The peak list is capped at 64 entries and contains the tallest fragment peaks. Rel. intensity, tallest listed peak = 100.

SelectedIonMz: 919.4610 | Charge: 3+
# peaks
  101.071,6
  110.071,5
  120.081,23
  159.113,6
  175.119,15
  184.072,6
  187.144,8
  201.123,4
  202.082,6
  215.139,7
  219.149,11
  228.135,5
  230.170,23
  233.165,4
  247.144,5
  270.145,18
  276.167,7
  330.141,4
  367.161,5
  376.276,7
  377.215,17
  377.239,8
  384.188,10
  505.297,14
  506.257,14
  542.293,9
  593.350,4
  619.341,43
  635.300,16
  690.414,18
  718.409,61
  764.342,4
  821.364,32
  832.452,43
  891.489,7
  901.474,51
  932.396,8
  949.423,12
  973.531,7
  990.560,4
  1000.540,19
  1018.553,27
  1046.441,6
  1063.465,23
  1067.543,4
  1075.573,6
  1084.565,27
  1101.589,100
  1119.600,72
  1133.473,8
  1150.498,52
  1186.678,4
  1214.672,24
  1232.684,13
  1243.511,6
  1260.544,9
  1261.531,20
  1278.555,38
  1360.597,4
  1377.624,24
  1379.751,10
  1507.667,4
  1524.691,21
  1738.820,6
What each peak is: y1 175.119 | y2 276.167 | y3 377.215 | y4 506.257 | y5 635.300 | y6 764.342 | y7 821.364 | y8 949.423 | y9 1063.465 | y10 1150.498 | y11 1278.555 | y12 1377.624 | y13 1524.691 | y15 1738.820 | b1 377.239 | b2 505.297 | b3 619.341 | b4 718.409 | b5 832.452 | b7 1018.553 | b8 1119.600 | b9 1232.684 | b10 1379.751 | y8-NH3 932.396 | y9-NH3 1046.441 | y10-NH3 1133.473 | y11-H2O 1260.544 | y11-NH3 1261.531 | y12-NH3 1360.597 | y13-NH3 1507.667 | b6-H2O 901.474 | b7-H2O 1000.540 | b8-H2O 1101.589 | b9-H2O 1214.672 | a4 690.414 | a7 990.560 | int(NS-H2O) 184.072 | int(TI-CO) 187.144 | int(VT) 201.123 | int(NS) 202.082 | int(TI) 215.139 | int(FV-CO) 219.149 | int(VQ) 228.135 | int(FV) 247.144 | int(QSN) 330.141 | imm Q 101.071 | imm F 120.081 | cleaved tag 230.170
Candidate sequences:
* [+229.1629]-FQNVNSVTIFVQSNQGEEETTR	99%
Modifications: a TMT 6/10/11-plex tag on the N-terminus; Formula: C115[13C]4H187N32[15N]O42; Precursor mass error: -0.2 ppm; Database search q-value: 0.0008; Source protein: Thioredoxin-like protein 1 (TXNL1, O43396); Taxon: Homo sapiens; Measured neutral mass: 2755.361 Da

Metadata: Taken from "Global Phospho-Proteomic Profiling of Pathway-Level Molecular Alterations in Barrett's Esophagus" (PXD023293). The sample was prepared from Homo sapiens. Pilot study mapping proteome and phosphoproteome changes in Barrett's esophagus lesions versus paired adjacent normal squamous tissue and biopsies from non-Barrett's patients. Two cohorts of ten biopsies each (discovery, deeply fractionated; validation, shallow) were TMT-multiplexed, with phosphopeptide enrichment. The digesting enzyme was trypsin. The peptides were measured on Q Exactive HF-X. Note that fragments of known charge are reported as if singly charged.